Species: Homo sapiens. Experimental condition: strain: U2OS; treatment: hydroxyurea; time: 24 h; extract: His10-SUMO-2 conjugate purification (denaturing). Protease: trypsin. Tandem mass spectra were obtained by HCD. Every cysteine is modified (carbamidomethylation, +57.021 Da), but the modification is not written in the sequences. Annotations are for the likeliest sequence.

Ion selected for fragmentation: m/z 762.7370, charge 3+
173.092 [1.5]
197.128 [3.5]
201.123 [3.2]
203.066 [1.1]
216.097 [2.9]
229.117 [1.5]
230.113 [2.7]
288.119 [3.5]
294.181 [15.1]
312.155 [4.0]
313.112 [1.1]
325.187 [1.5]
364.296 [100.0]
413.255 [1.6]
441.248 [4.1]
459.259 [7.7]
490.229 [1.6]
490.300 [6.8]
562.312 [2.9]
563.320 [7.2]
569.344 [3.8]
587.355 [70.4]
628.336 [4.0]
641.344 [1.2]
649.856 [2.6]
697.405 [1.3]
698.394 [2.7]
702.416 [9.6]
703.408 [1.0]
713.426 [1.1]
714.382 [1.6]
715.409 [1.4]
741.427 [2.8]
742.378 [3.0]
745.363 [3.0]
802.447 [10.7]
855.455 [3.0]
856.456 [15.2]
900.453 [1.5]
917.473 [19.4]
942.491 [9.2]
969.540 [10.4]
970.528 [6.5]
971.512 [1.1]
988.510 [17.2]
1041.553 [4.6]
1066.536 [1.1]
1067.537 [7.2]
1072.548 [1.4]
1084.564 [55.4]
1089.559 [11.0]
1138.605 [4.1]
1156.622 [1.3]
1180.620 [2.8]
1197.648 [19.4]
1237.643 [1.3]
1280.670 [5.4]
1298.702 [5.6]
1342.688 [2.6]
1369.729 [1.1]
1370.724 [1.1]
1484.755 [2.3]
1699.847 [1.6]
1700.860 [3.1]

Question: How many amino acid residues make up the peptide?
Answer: Residues: 20.

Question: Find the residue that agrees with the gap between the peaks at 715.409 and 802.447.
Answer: Here the gap is 87.038, a match for serine (S) with its residue mass of 87.032.

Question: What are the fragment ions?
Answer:
y2 +FK: 294.181
y3²⁺ +V: 197.128
y4 +P: 490.300
y5 +P: 587.355
y6 +Q: 715.409
y7 +S: 802.447
y8 +D: 917.473
y9 +A: 988.510
y10 +T: 1089.559
b2 +[Carbamyl]-VS: 230.113
b5 +LER: 628.336
b6 +L: 741.427
b7 +D: 856.456
b8 +L: 969.540
b9 +D: 1084.564
b10 +L: 1197.648
b11 +T: 1298.702
b11²⁺: 649.856
b12 +A: 1369.729
b13 +D: 1484.755
b15 +SQ: 1699.847
y6-NH3: 698.394
y8-NH3: 900.453
b3-H2O: 325.187
b9-NH3: 1067.537
b10-NH3: 1180.620
b11-H2O: 1280.670
b11-NH3²⁺: 641.344
a6: 713.426
TA internal: 173.092
SL internal: 201.123
DS internal: 203.066
SQ internal: 216.097
LD internal: 229.117
TAD internal: 288.119
PPVF internal: 441.248
b12 13C: 1370.724
b15 13C: 1700.860

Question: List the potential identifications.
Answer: [Carbamyl]-VSLERLDLDLTADSQPPVFK, 99%

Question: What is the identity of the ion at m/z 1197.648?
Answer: Ion b10 is the peak at m/z 1197.648: the first 10 residues (VSLERLDLDL), charge 1+.

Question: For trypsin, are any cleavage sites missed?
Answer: Missed cleavage count: 1; located after R5.

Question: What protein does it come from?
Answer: Transcription intermediary factor 1-beta (TRIM28, Q13263), residues 488 to 507.